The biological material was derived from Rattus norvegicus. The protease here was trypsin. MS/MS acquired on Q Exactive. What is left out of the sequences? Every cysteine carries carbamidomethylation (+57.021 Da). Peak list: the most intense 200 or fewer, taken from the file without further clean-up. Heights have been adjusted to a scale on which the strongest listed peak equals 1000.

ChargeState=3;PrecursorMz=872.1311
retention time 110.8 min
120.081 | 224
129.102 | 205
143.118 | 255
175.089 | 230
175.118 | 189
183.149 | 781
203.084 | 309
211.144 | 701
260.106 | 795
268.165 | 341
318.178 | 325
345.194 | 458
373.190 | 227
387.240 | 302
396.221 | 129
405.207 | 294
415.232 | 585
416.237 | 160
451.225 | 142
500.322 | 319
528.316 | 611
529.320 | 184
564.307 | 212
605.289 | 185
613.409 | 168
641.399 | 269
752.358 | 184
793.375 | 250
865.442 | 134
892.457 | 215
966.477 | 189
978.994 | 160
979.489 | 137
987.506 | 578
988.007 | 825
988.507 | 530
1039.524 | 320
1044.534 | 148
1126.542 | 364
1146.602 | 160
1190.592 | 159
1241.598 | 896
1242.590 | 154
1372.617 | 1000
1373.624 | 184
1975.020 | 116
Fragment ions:
ion	m/z
y3	318.178
y4	405.207
y6	605.289
y7	752.358
y8	865.442
y9	966.477
y11	1190.592
y19(2+)	987.506
b2	211.144
b5	528.316
b6	641.399
y1-H2O	129.102
y19-NH3(2+)	978.994
a2	183.149
a5	500.322
a6	613.409
int. PIG	268.165
int. PIGF	415.232
immonium F	120.081
int. PIGF iso1	416.237
b5 iso1	529.320
y19-NH3(2+) iso1	979.489
y19(2+) iso1	988.007
y19(2+) iso2	988.507
Leading candidate: IPIGFIPLGQTSSLSHTLFAESGNK
Conf.: 0.90
Modified residues: none | Precursor mass error: -3.4 ppm | Intensity explained: 54% | Bond coverage: 10 of 24 | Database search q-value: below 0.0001 | Stretches of unproven order: I1-P2, I3-F5, P7-L14, S15-H16, A20-E21, G23-K25